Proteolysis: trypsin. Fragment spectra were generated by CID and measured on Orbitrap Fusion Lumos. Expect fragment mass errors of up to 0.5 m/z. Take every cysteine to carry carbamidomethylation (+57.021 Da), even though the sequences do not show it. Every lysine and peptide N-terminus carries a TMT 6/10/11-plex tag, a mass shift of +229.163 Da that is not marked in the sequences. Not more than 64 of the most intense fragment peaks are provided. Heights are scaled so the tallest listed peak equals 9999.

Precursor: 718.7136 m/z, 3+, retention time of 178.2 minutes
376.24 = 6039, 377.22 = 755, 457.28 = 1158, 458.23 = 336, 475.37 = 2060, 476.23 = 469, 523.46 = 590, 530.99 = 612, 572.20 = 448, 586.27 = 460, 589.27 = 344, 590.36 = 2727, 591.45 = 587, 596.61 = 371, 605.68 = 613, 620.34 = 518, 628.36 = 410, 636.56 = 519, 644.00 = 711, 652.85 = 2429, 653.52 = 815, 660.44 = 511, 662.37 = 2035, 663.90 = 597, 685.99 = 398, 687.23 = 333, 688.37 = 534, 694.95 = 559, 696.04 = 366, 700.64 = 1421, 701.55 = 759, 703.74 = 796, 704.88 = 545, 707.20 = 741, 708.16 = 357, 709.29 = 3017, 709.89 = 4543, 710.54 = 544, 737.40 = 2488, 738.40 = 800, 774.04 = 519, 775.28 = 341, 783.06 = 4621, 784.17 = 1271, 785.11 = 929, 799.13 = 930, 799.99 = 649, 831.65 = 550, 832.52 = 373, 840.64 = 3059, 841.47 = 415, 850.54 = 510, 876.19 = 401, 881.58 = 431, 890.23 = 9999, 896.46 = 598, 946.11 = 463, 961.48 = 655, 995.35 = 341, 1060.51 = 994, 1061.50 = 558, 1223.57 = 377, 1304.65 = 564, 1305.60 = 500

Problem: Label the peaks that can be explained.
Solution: 376.24 = y1, 475.37 = y2, 590.36 = y3, 737.40 = y4, 850.54 = y5, 457.28 = b3, 688.37 = b6, 961.48 = b9, 1060.51 = b10, 709.29 = b13++, 783.06 = b14++, 840.64 = b15++, 890.23 = b16++, 652.85 = b12++ or y9-H2O++, 377.22 = y1 isotope, 458.23 = b3 isotope, 476.23 = y2 isotope, 591.45 = y3 isotope, 738.40 = y4 isotope, 1061.50 = b10 isotope

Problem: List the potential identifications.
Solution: {"GAVSGSSGEVDELFDVK": 0.99}

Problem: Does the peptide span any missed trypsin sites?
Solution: No.

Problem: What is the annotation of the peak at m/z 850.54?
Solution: The signal at m/z 850.54 is annotated y5: the last 5 residues (LFDVK), charge 1+.